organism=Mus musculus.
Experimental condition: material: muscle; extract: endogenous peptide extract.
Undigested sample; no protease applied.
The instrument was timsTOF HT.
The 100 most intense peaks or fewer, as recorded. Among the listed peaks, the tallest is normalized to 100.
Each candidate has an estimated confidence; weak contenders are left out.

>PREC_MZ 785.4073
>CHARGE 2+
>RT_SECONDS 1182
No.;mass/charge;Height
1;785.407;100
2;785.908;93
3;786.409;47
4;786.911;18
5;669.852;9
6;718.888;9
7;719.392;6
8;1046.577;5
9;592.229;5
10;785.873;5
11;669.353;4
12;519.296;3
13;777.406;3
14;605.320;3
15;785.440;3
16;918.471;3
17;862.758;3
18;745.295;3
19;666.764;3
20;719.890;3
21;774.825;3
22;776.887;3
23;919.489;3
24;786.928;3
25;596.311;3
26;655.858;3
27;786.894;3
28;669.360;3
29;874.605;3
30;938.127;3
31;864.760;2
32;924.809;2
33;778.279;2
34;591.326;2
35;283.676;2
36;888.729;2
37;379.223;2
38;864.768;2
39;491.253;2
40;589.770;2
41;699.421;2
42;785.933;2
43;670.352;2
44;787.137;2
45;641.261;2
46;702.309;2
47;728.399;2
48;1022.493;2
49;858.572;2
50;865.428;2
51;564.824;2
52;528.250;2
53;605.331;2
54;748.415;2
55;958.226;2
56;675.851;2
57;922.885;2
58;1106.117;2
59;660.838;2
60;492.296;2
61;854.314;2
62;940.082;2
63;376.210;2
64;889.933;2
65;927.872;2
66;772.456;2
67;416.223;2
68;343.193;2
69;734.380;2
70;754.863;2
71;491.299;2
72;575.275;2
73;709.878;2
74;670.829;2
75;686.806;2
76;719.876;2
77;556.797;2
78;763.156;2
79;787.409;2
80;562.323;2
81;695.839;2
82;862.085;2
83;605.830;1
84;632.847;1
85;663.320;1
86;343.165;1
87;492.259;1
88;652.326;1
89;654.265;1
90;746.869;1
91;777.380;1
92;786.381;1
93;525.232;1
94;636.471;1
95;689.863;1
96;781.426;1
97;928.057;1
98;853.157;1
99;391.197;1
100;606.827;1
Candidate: SNTRFGIAAKYQVD, 99%
Formula: C69H108N20O22 | Calculated mass: 1568.7947 Da | Matched intensity: 64% | Backbone bonds with an ion: 6 of 13 | From protein: Non-selective voltage-gated ion channel VDAC1 (Vdac1, Q60932) | Position in protein: 228-241 | Protein's organism: Mus musculus | Neutral mass: 1568.800 Da | Residues whose order the peaks leave open: S1-G6, I7-A9
Labelled peaks: {"652.326": "y5", "663.320": "b6", "918.471": "b9", "1046.577": "b10", "605.320": "b11(2+)", "669.353": "b12(2+)", "718.888": "b13(2+)", "343.165": "y3-H2O", "675.851": "y12-H2O(2+)", "596.311": "b11-H2O(2+)", "660.838": "b12-NH3(2+)", "709.878": "b13-H2O(2+)", "776.887": "parent-NH3(2+)", "785.407": "parent(2+)", "391.197": "int YQV", "719.392": "b13(2+) 13C", "719.890": "b13(2+) 13C2", "785.908": "parent(2+) 13C", "786.409": "parent(2+) 13C2", "786.911": "parent(2+) 13C3"}